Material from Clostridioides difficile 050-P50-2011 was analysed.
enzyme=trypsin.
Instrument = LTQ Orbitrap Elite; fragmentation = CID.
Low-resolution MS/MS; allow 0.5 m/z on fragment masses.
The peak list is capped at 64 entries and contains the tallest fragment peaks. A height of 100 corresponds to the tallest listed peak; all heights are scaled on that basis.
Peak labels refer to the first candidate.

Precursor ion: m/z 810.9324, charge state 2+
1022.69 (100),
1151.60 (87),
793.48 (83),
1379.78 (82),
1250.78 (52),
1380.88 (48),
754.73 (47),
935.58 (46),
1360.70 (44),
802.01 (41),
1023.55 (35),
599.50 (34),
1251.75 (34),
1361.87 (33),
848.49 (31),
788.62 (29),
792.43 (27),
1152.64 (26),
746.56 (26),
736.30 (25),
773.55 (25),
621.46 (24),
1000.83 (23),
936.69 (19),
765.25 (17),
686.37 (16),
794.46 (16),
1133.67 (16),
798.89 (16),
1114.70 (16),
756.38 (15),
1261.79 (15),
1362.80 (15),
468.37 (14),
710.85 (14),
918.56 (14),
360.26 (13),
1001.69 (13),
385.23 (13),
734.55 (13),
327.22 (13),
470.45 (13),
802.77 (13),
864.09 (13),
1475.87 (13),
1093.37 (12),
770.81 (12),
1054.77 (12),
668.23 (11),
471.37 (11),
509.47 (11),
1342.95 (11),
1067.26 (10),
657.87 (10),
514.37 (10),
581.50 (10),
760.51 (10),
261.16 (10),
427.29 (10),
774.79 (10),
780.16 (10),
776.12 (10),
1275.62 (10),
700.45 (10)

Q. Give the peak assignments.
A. y2 (261.16), y3 (360.26), y8(2+) (468.37), b4 (470.45), b5-H2O (581.50), b5 (599.50), y5 (621.46), b6 (686.37), y6 (734.55), y13(2+) (754.73), b7 (773.55), parent-H2O(2+) (802.01), y7 (848.49), y8-NH3 (918.56), y8 (935.58), y8 13C (936.69), y9 (1022.69), y9 13C (1023.55), b10 (1114.70), y10-H2O (1133.67), y10 (1151.60), y10 13C (1152.64), y11 (1250.78), y11 13C (1251.75), b11 (1261.79), b12 (1360.70), b12 13C (1361.87), y12 (1379.78), y12 13C (1380.88)

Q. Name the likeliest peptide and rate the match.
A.
  LKEVESSNLNFVNK (prob. 99%)

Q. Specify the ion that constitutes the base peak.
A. The identity of the m/z 1022.69 peak is y9: the last 9 residues (SSNLNFVNK), charge 1+.

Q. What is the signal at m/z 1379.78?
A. For m/z 1379.78, the assignment is y12: the last 12 residues (EVESSNLNFVNK), charge 1+.